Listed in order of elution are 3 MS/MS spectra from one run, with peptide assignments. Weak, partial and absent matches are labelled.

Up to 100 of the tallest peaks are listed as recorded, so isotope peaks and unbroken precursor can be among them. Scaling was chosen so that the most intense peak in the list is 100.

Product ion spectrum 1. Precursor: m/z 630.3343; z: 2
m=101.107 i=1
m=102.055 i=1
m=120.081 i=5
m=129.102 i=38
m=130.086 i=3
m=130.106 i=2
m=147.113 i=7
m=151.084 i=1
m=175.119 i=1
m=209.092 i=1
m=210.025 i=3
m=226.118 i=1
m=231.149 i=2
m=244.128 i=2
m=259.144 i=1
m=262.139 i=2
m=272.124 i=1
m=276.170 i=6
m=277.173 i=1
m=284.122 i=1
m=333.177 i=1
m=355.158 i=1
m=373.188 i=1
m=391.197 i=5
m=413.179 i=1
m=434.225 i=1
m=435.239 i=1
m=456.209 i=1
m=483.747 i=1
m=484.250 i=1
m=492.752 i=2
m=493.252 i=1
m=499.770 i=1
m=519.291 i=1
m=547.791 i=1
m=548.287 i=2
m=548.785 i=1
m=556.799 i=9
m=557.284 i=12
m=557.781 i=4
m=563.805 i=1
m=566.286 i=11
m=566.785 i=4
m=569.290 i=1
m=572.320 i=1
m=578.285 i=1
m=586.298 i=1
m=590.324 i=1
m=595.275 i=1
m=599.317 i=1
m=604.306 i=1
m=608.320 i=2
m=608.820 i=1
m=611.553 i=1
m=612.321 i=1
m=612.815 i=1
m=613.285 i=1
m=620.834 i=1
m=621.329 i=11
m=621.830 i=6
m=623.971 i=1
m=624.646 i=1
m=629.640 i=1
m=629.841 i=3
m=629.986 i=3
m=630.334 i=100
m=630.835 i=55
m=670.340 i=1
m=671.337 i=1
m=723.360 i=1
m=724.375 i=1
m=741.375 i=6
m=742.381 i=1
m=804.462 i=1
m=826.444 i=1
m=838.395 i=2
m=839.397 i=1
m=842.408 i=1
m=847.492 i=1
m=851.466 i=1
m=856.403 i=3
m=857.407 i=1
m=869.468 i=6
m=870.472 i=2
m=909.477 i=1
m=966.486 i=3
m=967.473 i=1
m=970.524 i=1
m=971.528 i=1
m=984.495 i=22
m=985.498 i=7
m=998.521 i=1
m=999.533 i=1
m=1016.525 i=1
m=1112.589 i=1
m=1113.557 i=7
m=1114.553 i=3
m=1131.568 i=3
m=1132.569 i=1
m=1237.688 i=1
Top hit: FKDKATLTADK, carrying a sodium ion in place of a proton (+21.982 Da) at an undetermined site - 0.90
Marked peaks: precursor²⁺ 630.33, precursor²⁺ 13C 630.84, y1-H2O 129.10, y9 984.50, b10²⁺ 557.28, precursor-H2O²⁺ 621.33, y10²⁺ 556.80, y9 13C 985.50, y1 147.11, b10 1113.56, b2 276.17, y7 741.38, precursor-H2O²⁺ 13C 621.83, y8 869.47, imm F 120.08, b3 391.20, b10²⁺ 13C 557.78, y1-NH3 130.09, y9-H2O 966.49, b10 13C 1114.55, y9²⁺ 492.75, y10-NH3²⁺ 548.29, internal KD 244.13, y8 13C 870.47, y1-H2O 13C 130.11, y6 670.34, b2-NH3 259.14, y7 13C 742.38, y9-NH3 967.47, y7-H2O 723.36, y4 456.21, y9-H2O²⁺ 483.75, y10-H2O²⁺ 547.79, y9²⁺ 13C 493.25, y10 1112.59, y5 569.29, b3-H2O 373.19, b2 13C 277.17, y8²⁺ 435.24, b4 519.29, y10-NH3²⁺ 13C 548.79, imm K 101.11, b5 590.32, y8-H2O 851.47, b7 804.46, y2 284.12, y3 355.16, b5-H2O 572.32, y9-H2O²⁺ 13C 484.25

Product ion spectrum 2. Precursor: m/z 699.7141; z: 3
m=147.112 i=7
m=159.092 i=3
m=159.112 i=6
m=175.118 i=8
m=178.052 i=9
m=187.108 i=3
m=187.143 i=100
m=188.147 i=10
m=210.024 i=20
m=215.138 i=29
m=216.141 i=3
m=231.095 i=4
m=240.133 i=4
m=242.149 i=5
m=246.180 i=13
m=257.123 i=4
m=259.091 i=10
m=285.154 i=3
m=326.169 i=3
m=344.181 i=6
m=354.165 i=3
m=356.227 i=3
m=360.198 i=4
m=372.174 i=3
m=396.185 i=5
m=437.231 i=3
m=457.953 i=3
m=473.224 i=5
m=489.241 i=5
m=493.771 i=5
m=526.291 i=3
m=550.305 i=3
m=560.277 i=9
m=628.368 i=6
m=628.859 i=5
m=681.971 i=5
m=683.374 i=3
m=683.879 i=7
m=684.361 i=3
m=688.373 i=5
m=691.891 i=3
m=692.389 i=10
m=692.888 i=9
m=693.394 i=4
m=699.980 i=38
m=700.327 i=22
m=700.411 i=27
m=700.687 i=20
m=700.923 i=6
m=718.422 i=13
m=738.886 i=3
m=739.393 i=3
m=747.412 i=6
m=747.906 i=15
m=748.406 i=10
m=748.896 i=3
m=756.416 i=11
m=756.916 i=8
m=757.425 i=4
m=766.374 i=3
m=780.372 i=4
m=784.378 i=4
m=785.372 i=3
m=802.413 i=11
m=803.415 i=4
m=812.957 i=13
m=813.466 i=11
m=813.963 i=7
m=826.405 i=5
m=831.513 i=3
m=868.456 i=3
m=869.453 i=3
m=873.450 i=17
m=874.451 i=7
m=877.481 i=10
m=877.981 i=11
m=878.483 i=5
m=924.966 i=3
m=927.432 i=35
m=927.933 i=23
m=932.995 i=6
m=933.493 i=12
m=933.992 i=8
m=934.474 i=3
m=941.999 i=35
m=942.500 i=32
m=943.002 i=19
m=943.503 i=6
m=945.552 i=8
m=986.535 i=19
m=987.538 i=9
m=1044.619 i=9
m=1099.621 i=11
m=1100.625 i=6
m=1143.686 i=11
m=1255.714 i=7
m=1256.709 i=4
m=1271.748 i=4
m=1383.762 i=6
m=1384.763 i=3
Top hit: unidentified

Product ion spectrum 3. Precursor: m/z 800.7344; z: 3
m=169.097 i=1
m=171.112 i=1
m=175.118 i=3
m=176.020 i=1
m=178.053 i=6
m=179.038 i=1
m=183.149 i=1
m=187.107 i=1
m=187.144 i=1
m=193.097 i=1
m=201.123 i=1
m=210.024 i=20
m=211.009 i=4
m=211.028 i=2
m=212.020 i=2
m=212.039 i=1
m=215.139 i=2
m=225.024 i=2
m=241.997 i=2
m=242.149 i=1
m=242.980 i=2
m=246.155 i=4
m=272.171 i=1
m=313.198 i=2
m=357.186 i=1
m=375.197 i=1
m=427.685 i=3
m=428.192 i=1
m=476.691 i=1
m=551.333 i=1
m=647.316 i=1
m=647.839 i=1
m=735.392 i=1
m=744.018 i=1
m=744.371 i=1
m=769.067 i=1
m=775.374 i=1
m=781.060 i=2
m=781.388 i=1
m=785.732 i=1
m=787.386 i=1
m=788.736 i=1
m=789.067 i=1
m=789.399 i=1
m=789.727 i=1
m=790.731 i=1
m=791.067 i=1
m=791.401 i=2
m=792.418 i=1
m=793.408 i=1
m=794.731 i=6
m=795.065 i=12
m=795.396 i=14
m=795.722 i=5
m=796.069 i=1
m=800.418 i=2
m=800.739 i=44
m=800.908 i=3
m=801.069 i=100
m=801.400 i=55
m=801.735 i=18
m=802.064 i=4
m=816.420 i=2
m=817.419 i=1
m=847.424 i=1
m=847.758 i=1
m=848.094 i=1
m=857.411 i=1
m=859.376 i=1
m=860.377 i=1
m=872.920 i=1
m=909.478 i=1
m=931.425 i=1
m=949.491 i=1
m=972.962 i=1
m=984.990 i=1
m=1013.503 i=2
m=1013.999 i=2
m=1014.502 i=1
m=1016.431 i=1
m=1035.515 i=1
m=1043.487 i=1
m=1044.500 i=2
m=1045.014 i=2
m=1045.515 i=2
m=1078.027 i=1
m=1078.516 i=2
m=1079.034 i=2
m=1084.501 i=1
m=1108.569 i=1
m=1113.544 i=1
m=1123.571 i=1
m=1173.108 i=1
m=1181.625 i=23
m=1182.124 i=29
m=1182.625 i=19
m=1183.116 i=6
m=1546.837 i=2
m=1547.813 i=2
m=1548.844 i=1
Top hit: no confident match

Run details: The study covers Homo sapiens and Mus musculus. The proteins were cleaved with trypsin. The spectra were recorded on Q Exactive.